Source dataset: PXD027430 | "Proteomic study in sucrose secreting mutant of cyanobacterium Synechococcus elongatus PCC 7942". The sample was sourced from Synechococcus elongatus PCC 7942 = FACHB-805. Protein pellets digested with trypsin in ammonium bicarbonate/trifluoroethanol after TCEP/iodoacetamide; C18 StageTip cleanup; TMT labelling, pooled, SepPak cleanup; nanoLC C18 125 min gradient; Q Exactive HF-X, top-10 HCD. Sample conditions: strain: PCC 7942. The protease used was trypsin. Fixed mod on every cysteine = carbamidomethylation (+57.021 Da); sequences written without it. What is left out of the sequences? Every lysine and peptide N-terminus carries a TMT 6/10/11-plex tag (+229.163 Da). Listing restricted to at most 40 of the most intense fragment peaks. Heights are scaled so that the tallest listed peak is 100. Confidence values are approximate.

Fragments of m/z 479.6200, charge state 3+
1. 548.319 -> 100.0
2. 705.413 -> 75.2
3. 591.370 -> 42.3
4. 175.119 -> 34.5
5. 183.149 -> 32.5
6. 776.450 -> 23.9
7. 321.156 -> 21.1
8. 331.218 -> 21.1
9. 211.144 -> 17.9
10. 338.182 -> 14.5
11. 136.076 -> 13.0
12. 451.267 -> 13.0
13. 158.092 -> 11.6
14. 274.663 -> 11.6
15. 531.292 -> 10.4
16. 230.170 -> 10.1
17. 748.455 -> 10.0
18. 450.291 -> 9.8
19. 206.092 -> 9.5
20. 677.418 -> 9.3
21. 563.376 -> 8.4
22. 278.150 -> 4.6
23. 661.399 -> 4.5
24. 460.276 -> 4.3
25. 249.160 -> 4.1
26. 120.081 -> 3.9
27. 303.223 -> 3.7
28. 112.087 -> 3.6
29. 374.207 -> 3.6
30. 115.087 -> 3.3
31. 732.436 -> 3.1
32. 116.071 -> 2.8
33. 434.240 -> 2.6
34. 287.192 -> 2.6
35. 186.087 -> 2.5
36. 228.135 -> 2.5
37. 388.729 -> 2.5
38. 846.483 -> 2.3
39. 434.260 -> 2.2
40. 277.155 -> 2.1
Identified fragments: imm. R-NH3 at 112.09; imm. F at 120.08; imm. Y at 136.08; y1-NH3 at 158.09; y1 at 175.12; internal LP-CO at 183.15; internal NA at 186.09; internal LP at 211.14; internal IN at 228.14; whole tag at 230.17; internal IY-CO at 249.16; y4++ at 274.66; internal IY at 277.16; a1 at 303.22; y2-NH3 at 321.16; b1 at 331.22; y2 at 338.18; internal PIY at 374.21; y3-NH3 at 434.24; a2 at 450.29; y3 at 451.27; b2-H2O at 460.28; y4-NH3 at 531.29; y4 at 548.32; a3 at 563.38; b3 at 591.37; y5 at 661.40; a4 at 677.42; b4 at 705.41; y6 at 732.44; a5 at 748.46; b5 at 776.45; y7 at 846.48
Sequence: TFINALPIYR
Posterior probability: 99%
Next best: none
Elemental formula: C66[13C]4H110N15[15N]O16
Calculated monoisotopic mass: 1435.8390 Da
Error: -0.6 ppm
Intensity explained: 95%
Bond coverage: 8 of 9
Precursor neutral mass: 1435.838 Da
Order not fixed by the main ion series: F2-I3